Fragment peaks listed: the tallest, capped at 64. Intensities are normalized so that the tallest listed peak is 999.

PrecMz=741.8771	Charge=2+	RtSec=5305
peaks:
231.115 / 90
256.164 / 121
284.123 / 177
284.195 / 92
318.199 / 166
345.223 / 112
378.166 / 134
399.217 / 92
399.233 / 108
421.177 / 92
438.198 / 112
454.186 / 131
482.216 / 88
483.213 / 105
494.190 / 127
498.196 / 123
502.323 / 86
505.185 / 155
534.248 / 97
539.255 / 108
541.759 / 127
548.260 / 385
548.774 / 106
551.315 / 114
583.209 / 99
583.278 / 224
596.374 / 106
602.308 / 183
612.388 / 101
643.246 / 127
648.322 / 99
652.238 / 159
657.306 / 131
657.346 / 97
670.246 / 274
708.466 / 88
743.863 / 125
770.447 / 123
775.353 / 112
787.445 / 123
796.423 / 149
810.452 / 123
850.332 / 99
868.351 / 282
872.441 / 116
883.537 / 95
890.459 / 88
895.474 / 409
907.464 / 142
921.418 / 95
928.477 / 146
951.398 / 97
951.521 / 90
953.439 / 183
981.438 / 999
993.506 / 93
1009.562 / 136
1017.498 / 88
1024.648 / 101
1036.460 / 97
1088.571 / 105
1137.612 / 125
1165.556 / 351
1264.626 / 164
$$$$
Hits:
#1 MGYSSGSPTLLAVIS (toss-up, 45%)
#2 MGYSSGSPTLLAVLS (toss-up, 45%)
Precursor neutral mass: 1481.740 Da
What each peak is (best match): {"318.20": "y3", "502.32": "y5", "583.21": "b6", "670.25": "b7", "868.35": "b9", "981.44": "b10", "1165.56": "b12", "1264.63": "b13", "652.24": "b7-H2O", "850.33": "b9-H2O", "953.44": "a10", "284.20": "internal-LAV"}

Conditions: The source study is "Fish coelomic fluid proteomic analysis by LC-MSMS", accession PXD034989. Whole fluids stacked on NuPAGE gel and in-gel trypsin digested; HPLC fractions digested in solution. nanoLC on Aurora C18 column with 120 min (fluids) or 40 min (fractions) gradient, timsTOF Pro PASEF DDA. Proteolysis was carried out with trypsin. The mass spectrometer used for acquisition was timsTOF Pro.